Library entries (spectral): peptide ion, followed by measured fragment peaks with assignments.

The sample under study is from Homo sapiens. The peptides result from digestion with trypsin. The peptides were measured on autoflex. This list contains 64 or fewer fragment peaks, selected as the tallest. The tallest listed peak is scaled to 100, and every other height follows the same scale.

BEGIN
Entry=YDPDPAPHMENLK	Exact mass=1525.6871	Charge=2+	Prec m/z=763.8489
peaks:
	624.802,100 = y11++
	625.797,51
	1036.524,46 = y9+
	518.765,26 = y9++
	1003.352,25
	466.279,21
	757.309,21
	868.433,18 = y7+
	1213.766,12
	1102.487,12
	519.759,12
	766.049,10
	687.381,10
	467.738,10
	747.767,10
	666.297,10
	414.192,10
	715.804,10
	418.203,10
	435.217,9
	1037.543,9
	381.176,9 = int(PDPA)
	734.248,9
	1339.509,9
	624.815,9
	670.731,9
	756.297,8
	887.452,8
	740.829,8
	754.318,8
	1084.439,8
	1302.485,8
	322.126,8
	412.076,8
	423.180,8
	653.136,8
	682.321,8 = y12++
	1199.545,8
	371.668,8
	308.071,8
	718.343,7
	681.335,7
	741.293,7
	1007.479,7
	684.315,7
	626.820,7
	1065.523,7
	491.175,7 = b4+
	590.268,7
	660.280,7
	756.342,7
	889.419,7
	755.379,7
	1040.500,7
	746.288,7
	933.404,7
	893.365,6 = b8+
	939.453,6 = y8+
	470.204,6
	1048.448,6
	349.183,6
	694.738,6
	543.292,6
	566.259,6
END
Assignment confidence: very strong, 99%

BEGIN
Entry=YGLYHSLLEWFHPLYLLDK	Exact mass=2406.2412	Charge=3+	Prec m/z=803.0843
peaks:
	861.507,100 = y7+
	956.006,52 = y15++
	1076.540,51 = b9+
	887.484,47 = y14++
	759.870,35
	797.413,32 = precursor-NH3+++
	499.785,29 = y8++
	998.566,29 = y8+
	606.302,28
	692.359,28
	1017.019,27 = b16++
	773.882,26 = b12++
	760.381,25
	488.296,22
	948.497,22
	774.373,21
	666.355,18 = y10++
	787.413,18 = y12++
	805.292,18
	1073.572,18 = b17++
	638.012,17
	898.980,17
	635.299,17
	749.403,17
	568.179,17
	730.057,16
	638.670,16
	283.141,15
	764.207,15
	692.337,15
	772.323,15
	443.243,15
	334.174,15 = b3+
	686.690,15
	710.226,14
	737.389,14
	896.484,14
	749.058,14
	793.885,14
	666.867,14
	805.413,14
	491.787,13
	1411.674,13
	477.278,13
	817.899,13
	1123.088,13
	1018.516,13
	687.749,13
	431.257,12 = y7++
	624.338,12
	632.318,12
	257.148,12
	312.147,12
	359.180,12
	721.321,12 = b6+
	691.345,12
	732.753,12
	774.319,12
	882.974,11
	878.938,11 = b14++
	737.415,11
	984.521,11
	617.807,11
	691.814,11
END
Assignment confidence: very strong, 99%

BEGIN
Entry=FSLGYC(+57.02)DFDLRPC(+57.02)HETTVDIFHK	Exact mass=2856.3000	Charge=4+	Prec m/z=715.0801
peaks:
	837.375,100 = y20+++
	875.073,57 = y21+++
	818.373,46 = y19+++
	1146.024,40 = y18++ M+1
	904.085,39 = y22+++
	742.353,38 = y12++
	831.707,35
	764.009,31 = y18+++
	859.471,31 = y7+
	431.241,28 = y3+
	657.057,27
	934.457,27 = y15++
	1065.506,27 = y17++
	877.450,26 = y14++ M+1
	1145.521,26 = y18++
	657.303,26
	585.300,25
	869.737,25
	1007.992,23 = y16++
	656.551,22 = y21++++
	235.109,21 = b2+
	284.170,21 = y2+
	1255.575,21 = y20++
	544.322,21 = y4+
	659.347,20 = y5+
	648.684,20
	904.744,19
	831.368,19
	276.057,18
	960.513,18 = y8+
	633.267,17 = b15+++
	406.214,16
	1114.979,16
	644.264,16
	579.630,15
	1147.529,15
	639.823,15
	827.320,15
	672.669,15
	564.282,14
	331.190,14
	740.310,14
	876.945,14 = y14++
	882.483,14
	710.209,14
	789.007,14
	710.672,13 = y17+++
	357.671,13
	770.344,13
	768.334,13
	560.342,13
	758.009,13
	436.182,12
	874.481,12
	1040.945,12
	887.067,12
	589.586,12
	1073.469,12
	794.850,12
	404.708,12
	376.167,12
	1227.582,12
	653.337,12
	710.836,12 = precursor-NH3++++
END
Assignment confidence: very strong, 99%

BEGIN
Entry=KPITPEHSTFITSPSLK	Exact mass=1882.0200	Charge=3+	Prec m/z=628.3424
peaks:
	622.670,100 = precursor-NH3+++
	877.967,92 = y16++
	632.357,86 = y6+
	745.442,81 = y7+
	993.560,74 = y9+
	585.978,69
	892.506,61 = y8+
	616.334,58
	622.341,50 = precursor-H2O+++
	444.276,49 = y4+
	675.344,48 = int(PITPEH)
	585.637,43
	1080.592,40 = y10+
	666.380,38 = b6+
	723.371,37
	773.414,36
	702.867,35
	487.254,34 = b9-H2O++
	676.861,33 = b12++
	560.788,33 = b10-H2O++
	803.435,32 = b7+
	829.944,31
	631.372,27
	555.799,27
	764.390,27 = y14-NH3++
	622.357,26
	1082.601,26
	829.430,25 = y15++
	440.280,25 = b4+
	869.492,24
	1044.559,24
	609.821,24
	835.448,24
	609.331,23 = y11++
	532.311,23
	618.757,23
	324.676,23
	402.221,23 = b7++
	869.468,23 = y16-NH3++
	547.798,22
	445.739,22 = b8++
	244.126,22
	531.304,21 = y5+
	567.182,21
	840.349,21
	711.379,20 = b13-H2O++
	268.168,20
	600.322,19 = y11-H2O++
	349.183,19
	882.402,19
	402.230,19
	514.303,19
	382.673,19
	763.893,18 = y14-H2O++
	991.521,18 = b9+
	829.372,18
	551.786,18
	853.438,17
	894.499,17
	396.257,17
	553.778,17
	296.103,17
	665.316,17
	772.906,17 = y14++
END
Assignment confidence: very strong, 99%